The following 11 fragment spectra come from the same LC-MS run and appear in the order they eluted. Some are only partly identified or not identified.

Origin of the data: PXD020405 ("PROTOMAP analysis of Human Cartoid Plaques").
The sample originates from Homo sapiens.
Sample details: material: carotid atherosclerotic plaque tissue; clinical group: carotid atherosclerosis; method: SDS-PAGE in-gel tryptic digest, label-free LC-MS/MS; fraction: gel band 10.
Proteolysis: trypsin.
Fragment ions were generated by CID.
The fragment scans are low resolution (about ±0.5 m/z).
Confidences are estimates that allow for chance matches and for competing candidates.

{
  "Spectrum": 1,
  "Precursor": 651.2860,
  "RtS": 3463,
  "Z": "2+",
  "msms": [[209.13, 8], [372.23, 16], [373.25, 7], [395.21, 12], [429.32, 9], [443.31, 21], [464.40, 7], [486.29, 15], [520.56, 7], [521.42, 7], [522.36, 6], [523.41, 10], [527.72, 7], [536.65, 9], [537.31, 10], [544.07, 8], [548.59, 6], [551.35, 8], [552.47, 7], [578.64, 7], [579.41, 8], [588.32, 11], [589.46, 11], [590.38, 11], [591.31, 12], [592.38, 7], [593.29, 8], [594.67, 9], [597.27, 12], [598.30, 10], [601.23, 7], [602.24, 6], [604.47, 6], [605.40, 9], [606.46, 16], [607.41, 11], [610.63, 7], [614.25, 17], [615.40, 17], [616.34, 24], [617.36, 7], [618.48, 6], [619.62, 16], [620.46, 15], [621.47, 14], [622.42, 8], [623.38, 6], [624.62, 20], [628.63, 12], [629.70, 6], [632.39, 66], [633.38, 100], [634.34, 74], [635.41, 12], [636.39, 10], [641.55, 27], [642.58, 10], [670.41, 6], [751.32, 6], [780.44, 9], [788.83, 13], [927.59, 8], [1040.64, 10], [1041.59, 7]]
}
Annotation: 395.21 y3 +GYR, 551.35 y5 +GV, 780.44 y7 +NN(+0.98), 927.59 y8 +M(+15.99), 464.40 y8++, 1040.64 y9 +I, 751.32 b6, 1041.59 y9 iso1
Peptide matches:
1. TC(+57.02)IM(+15.99)NN(+0.98)GVGYR [0.35]

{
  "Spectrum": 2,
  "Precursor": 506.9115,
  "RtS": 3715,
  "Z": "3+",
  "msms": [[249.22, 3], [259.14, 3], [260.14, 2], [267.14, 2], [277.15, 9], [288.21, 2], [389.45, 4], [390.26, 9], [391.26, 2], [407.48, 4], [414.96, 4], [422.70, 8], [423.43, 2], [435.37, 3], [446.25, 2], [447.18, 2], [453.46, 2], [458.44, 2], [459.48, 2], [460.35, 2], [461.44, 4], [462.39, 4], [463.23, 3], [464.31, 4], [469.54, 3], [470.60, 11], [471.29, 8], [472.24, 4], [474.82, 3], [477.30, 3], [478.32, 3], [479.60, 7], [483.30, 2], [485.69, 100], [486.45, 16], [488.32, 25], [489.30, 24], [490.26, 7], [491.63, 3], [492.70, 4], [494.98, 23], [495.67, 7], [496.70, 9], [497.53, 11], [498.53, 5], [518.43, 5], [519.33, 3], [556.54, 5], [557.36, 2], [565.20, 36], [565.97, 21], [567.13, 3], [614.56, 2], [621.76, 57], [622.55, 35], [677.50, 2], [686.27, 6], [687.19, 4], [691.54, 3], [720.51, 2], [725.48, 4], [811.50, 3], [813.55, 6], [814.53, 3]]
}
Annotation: 389.45 y3 +ITR, 518.43 y4 +E, 422.70 y8++, 565.20 y10++ +ER, 621.76 y11++ +L, 277.15 b2 +M(+15.99)E, 390.26 b3 +L, 391.26 b3 iso1
Peptide matches:
1. M(+15.99)ELERPGGN(+0.98)EITR [0.90]
Formula: C61H103N19O24S
Backbone bonds with an ion: 5 of 12

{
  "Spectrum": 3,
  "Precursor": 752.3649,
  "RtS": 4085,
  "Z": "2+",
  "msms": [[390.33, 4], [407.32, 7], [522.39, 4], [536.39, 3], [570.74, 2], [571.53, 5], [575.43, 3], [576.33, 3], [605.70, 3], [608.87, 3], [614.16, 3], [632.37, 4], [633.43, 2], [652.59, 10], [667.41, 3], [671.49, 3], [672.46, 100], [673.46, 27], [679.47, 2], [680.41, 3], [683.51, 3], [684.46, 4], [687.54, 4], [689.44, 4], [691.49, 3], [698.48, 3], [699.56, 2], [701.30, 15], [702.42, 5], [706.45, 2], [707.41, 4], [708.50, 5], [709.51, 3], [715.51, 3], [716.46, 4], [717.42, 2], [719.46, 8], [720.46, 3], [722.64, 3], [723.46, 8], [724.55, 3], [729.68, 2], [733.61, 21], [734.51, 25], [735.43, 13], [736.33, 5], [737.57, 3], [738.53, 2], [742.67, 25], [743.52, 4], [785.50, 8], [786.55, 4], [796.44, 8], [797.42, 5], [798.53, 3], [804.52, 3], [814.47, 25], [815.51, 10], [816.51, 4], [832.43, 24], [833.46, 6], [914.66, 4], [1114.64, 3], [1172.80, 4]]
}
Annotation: 390.33 y3 +QSR, 575.43 y5 +GQ, 672.46 y6 +P, 785.50 y7 +I, 652.59 y11++, 576.33 b5, 719.46 b6 +E(+14.02), 832.43 b7 +I, 1114.64 b10 +PGQ, 701.30 b6-H2O, 814.47 b7-H2O, 673.46 y6 iso1, 720.46 b6 iso1, 786.55 y7 iso1, 833.46 b7 iso1
Peptide matches:
1. SISC(+57.02)QE(+14.02)IPGQQSR [0.85]
Formula: C60H102N20O23S
Backbone bonds with an ion: 6 of 12

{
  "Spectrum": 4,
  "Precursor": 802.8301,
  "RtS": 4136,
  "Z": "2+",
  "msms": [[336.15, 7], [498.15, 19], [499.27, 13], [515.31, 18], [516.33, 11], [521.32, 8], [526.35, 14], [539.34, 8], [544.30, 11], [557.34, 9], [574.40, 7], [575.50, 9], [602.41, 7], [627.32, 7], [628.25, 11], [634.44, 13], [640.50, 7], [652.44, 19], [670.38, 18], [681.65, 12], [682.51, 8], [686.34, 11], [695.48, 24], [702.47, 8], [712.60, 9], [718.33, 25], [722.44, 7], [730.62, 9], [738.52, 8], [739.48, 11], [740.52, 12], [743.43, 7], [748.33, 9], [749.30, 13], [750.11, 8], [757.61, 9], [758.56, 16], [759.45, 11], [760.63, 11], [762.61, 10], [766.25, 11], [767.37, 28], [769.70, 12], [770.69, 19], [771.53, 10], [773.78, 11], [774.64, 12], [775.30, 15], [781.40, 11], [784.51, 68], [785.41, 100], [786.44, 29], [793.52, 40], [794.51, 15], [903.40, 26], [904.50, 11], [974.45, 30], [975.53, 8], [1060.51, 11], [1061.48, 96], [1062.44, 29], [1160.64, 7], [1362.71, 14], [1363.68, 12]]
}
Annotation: 498.15 y3 +YC(+57.02)R, 627.32 y4 +E, 903.40 y6 +Q(+0.98)M(+15.99), 974.45 y7 +A, 1061.48 y8 +S, 1160.64 y9 +V, 1362.71 y11 +SD, 544.30 b5, 702.47 b7 +SA, 526.35 b5-H2O, 793.52 precursor-H2O++, 904.50 y6 iso1, 975.53 y7 iso1, 1062.44 y8 iso1, 1363.68 y11 iso1
Peptide matches:
1. LESDVSAQ(+0.98)M(+15.99)EYC(+57.02)R [0.90]
Formula: C64H101N17O27S2
Backbone bonds with an ion: 7 of 12

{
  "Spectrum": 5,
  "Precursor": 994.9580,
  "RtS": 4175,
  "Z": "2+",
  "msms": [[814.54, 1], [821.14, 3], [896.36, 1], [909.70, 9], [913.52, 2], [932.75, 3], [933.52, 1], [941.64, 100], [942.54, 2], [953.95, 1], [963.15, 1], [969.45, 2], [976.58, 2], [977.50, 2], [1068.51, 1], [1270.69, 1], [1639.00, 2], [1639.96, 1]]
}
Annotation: 913.52 b8
Peptide matches:
1. IQKLESDVSAQM(+31.99)EYC(+57.02)R [0.35]

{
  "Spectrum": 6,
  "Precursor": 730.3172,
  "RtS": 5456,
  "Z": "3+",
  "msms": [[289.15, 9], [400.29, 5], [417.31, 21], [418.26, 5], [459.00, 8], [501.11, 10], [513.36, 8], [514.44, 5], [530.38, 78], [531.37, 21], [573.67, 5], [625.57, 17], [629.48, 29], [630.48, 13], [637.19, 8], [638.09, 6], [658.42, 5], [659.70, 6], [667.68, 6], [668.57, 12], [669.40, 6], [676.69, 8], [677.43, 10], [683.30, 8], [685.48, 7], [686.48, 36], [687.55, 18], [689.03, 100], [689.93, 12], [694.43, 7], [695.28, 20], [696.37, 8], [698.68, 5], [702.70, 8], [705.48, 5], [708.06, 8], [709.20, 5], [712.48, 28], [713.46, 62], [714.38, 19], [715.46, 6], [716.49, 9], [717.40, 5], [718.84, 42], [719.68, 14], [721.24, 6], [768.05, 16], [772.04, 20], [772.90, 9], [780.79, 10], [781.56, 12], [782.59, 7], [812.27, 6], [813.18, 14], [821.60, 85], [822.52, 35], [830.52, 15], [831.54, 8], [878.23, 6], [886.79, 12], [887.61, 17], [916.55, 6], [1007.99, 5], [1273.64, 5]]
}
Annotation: 289.15 y2 +NR, 417.31 y3 +Q, 530.38 y4 +I, 629.48 y5 +V, 780.79 b13++, 830.52 b14++ +V, 886.79 b15++ +I, 1007.99 b17++ +QN, 400.29 y3-NH3, 513.36 y4-NH3, 712.48 y6-H2O, 713.46 y6-NH3, 683.30 b5-H2O, 772.04 b13-H2O++, 821.60 b14-H2O++, 637.19 b11++ or y11++, 418.26 y3 iso1, 531.37 y4 iso1, 630.48 y5 iso1, 714.38 y6-NH3 iso1
Peptide matches:
1. VYC(+57.02)DM(+31.99)NTENGGWTVIQNR [0.30]

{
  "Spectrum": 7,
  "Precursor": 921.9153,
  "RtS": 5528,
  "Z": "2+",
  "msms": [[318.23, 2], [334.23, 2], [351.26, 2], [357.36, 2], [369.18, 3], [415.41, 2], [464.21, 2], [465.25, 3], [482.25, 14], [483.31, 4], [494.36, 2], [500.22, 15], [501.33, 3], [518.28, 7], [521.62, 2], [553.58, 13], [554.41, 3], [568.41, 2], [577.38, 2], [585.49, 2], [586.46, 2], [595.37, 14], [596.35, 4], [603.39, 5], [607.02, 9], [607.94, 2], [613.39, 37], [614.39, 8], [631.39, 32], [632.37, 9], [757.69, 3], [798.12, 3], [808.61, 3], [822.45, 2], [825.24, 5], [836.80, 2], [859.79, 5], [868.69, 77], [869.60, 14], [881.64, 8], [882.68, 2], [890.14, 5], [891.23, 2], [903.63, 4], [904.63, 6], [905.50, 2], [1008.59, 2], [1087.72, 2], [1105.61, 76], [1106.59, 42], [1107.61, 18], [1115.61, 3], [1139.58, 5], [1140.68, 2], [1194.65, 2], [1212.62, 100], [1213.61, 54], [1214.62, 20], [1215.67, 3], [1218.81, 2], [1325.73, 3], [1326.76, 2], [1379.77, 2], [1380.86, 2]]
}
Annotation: 577.38 y4, 903.63 y6 +M(+31.99)Y, 1115.61 y8 +PD, 1212.62 y9 +P, 607.02 y9++, 1325.73 y10 +L, 518.28 b5, 631.39 b6 +L, 1194.65 y9-H2O, 500.22 b5-H2O, 613.39 b6-H2O, 603.39 a6, 501.33 b5-H2O iso1, 614.39 b6-H2O iso1, 632.37 b6 iso1, 1213.61 y9 iso1, 1326.76 y10 iso1
Peptide matches:
1. ISETSLPPDM(+31.99)YEC(+57.02)LR [0.90]
Formula: C77H123N19O29S2
Backbone bonds with an ion: 5 of 14

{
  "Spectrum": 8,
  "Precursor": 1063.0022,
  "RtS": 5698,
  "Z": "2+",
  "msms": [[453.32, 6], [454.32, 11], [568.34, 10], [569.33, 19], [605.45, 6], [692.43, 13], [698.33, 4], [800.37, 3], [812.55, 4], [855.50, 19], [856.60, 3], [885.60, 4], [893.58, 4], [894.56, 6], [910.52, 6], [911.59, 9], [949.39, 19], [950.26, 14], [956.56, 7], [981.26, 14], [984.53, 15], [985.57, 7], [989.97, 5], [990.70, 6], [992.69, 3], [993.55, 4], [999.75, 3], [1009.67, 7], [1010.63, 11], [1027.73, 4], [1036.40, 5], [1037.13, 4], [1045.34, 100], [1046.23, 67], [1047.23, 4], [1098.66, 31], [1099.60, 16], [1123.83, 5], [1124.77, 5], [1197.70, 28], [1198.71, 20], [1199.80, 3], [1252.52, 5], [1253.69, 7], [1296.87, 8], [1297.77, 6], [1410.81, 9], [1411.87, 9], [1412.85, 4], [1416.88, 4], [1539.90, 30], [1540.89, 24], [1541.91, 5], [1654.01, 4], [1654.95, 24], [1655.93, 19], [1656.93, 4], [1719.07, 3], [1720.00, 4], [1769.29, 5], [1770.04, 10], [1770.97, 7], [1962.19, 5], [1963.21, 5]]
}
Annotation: 605.45 y5, 692.43 y6 +S, 855.50 y7 +Y, 984.53 y8 +E, 1098.66 y9 +N, 1197.70 y10 +V, 1296.87 y11 +V, 1410.81 y12 +N, 1539.90 y13 +E, 1654.95 y14 +N(+0.98), 1770.04 y15 +D, 885.60 y15++, 949.39 y16++ +K, 1027.73 b9, 453.32 b4-H2O, 454.32 b4-NH3, 568.34 b5-H2O, 569.33 b5-NH3, 698.33 b6-NH3, 812.55 b7-NH3, 910.52 b8-H2O, 911.59 b8-NH3, 1009.67 b9-H2O, 1010.63 b9-NH3, 1123.83 b10-H2O, 1124.77 b10-NH3, 1253.69 b11-NH3, 1416.88 b12-NH3, 1719.07 b15-H2O, 1720.00 b15-NH3, 1962.19 b17-NH3, 981.26 b17-H2O++, 856.60 y7 iso1, 985.57 y8 iso1, 1099.60 y9 iso1, 1198.71 y10 iso1, 1297.77 y11 iso1, 1411.87 y12 iso1, 1540.89 y13 iso1, 1655.93 y14 iso1, 1770.97 y15 iso1, 1963.21 b17-NH3 iso1
Peptide matches:
1. QVKDN(+0.98)ENVVNEYSSELEK [0.95]
Formula: C89H141N23O37
Backbone bonds with an ion: 12 of 17

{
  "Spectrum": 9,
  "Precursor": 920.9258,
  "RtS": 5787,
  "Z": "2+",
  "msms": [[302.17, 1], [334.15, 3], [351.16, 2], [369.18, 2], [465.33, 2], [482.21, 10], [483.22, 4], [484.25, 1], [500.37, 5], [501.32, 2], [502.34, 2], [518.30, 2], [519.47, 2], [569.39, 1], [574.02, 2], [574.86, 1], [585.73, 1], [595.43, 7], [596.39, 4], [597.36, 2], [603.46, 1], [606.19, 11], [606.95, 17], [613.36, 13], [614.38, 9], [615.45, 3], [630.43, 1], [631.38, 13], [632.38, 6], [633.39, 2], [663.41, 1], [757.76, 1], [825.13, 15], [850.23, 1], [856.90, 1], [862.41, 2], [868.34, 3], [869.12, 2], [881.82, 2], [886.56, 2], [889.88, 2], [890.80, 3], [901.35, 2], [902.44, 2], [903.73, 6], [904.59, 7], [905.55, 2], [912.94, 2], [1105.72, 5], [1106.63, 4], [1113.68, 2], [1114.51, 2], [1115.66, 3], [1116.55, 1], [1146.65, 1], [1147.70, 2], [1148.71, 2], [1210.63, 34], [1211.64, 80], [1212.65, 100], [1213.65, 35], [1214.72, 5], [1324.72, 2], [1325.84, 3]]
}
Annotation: 1210.63 y9, 606.19 y9++, 518.30 b5, 631.38 b6 +L, 500.37 b5-H2O, 613.36 b6-H2O, 632.38 b6 iso1
Peptide matches:
1. ISETSLPPDM(+15.99)YE(+14.02)C(+57.02)LR [0.25]
2. ISETSLPPD(+14.02)M(+15.99)YEC(+57.02)LR [0.05]
3. ISETSLPPDM(+15.99)YEC(+57.02)LR(+14.02) [0.05]

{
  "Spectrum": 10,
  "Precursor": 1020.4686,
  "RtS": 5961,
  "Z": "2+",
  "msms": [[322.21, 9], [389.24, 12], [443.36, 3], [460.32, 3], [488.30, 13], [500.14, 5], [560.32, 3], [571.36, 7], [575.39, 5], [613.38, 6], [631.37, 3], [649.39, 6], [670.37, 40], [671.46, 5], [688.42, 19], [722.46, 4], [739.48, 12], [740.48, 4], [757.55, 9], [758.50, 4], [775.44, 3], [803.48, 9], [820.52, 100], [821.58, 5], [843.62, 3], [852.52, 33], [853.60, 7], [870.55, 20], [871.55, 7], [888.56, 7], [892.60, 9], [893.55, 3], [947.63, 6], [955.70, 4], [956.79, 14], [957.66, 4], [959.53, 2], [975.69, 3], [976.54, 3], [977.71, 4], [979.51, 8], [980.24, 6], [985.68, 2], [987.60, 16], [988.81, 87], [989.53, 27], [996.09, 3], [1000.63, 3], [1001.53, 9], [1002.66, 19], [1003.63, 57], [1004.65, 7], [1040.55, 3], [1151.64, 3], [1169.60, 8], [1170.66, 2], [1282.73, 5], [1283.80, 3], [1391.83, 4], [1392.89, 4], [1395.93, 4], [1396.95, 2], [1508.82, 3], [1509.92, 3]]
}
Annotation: 1040.55 y8, 1169.60 y9 +E, 1282.73 y10 +I, 1508.82 y12 +LL, 1000.63 b9, 852.52 b14-H2O++, 1170.66 y9 iso1, 1283.80 y10 iso1, 1509.92 y12 iso1
Peptide matches:
1. M(+15.99)GPTELLIEM(+31.99)EDWKGDK [0.20]
2. M(+15.99)GPTELLIEMEDW(+31.99)KGDK [0.15]

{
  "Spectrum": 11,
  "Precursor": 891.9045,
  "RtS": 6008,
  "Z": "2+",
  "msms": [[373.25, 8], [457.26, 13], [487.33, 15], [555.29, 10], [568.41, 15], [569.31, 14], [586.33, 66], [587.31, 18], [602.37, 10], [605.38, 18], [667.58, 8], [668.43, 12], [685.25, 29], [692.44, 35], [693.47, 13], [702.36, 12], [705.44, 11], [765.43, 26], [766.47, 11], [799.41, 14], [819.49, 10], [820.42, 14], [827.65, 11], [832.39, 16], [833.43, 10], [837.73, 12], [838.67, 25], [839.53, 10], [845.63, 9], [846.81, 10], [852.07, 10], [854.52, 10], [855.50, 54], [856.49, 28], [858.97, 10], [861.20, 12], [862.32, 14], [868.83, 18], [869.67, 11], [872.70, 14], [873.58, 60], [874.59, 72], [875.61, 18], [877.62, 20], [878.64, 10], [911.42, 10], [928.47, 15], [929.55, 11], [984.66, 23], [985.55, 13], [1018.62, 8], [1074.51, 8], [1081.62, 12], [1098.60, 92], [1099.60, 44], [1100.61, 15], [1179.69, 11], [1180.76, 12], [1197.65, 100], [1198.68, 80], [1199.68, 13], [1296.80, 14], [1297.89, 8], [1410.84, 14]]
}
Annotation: none
Peptide matches: unknown